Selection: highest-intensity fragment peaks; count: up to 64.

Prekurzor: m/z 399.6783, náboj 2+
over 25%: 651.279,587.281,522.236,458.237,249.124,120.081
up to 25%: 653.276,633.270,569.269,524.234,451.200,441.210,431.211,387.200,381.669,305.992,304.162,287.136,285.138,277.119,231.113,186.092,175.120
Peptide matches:
1. FEAM(ox)ER | very strong, 99%
PTMs: oxidation on M4; Chemical formula: C33H51N9O12S; Calculated mass: 797.3378 Da; Error: +5.3 ppm; Explained intensity: 92%; Bonds covered: 5 of 5; Organism: Homo sapiens; Order not shown by the fragments: none
Peak assignments:
175.120 → y1
304.162 → y2
451.200 → y3
522.236 → y4
651.279 → y5
277.119 → b2
287.136 → y2-NH3
387.200 → y3-CH4SO
458.237 → y4-CH4SO
587.281 → y5-CH4SO
633.270 → y5-H2O
249.124 → a2
120.081 → immonium F

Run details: Sampled organism(s): Homo sapiens. Protein cleavage by trypsin. Which fragmentation method? HCD.